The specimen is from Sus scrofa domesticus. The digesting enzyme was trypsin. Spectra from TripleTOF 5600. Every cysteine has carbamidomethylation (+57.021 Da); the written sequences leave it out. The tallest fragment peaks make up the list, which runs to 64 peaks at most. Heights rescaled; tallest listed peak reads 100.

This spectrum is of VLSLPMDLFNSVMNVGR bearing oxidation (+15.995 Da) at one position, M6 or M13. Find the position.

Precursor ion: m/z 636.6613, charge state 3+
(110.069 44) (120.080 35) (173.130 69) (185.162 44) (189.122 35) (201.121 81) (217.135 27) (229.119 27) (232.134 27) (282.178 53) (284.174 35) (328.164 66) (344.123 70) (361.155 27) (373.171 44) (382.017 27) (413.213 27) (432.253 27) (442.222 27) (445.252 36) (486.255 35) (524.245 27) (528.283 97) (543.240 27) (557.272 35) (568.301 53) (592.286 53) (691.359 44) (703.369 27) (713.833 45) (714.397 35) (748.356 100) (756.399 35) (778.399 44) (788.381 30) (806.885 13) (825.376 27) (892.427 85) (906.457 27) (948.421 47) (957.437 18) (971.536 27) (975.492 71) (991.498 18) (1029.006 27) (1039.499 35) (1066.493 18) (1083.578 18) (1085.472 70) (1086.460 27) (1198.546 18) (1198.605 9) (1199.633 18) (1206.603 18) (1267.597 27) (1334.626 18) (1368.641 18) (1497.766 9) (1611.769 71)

The modification sits at M13, so the peptide is VLSLPMDLFNSVM[Oxidation]NVGR. y5 at 592.286, y6 at 691.359 and y8 at 892.427: consistent with M13, not with M6.

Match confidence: 99%
Identified fragments: 748.356: y13++ | 892.427: y8 | 282.178: b3-H2O | 592.286: y5 | 185.162: a2 | 691.359: y6 | 778.399: y7 | 445.252: y4 | 120.080: F immonium | 756.399: b7 | 1039.499: y9 | 1267.597: y11 | 361.155: int. VM[Oxidation]N | 1199.633: b11-H2O